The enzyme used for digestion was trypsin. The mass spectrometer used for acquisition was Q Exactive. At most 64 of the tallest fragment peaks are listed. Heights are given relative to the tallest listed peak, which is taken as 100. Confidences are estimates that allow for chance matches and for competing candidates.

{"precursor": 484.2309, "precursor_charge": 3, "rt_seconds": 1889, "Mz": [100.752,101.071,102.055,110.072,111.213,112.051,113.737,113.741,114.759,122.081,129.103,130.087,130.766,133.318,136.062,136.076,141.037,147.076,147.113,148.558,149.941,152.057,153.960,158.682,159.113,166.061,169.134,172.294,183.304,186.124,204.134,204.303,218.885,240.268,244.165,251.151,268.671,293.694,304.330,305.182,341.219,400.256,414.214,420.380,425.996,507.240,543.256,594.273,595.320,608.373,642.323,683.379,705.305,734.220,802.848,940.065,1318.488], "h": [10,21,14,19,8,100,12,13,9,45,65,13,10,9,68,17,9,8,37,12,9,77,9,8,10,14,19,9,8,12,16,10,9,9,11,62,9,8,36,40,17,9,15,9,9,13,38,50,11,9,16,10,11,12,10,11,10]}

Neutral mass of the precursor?
1449.671 Da = 3 × (m/z − 1.00728).

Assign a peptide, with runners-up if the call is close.
LHYEVSQSSDTGK [very strong, 99%]

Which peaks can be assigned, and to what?
147.113 y1
204.134 y2
305.182 y3
507.240 y5
594.273 y6
251.151 b2
414.214 b3
543.256 b4
642.323 b5
129.103 y1-H2O
130.087 y1-NH3
186.124 y2-H2O
705.305 y7-NH3
101.071 Q immonium
102.055 E immonium
110.072 H immonium
136.076 Y immonium

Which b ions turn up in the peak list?
b2, b3, b4 and b5.

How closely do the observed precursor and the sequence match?
The calculated m/z is 484.2318, so the error is -1.9 ppm.

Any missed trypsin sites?
Zero missed sites.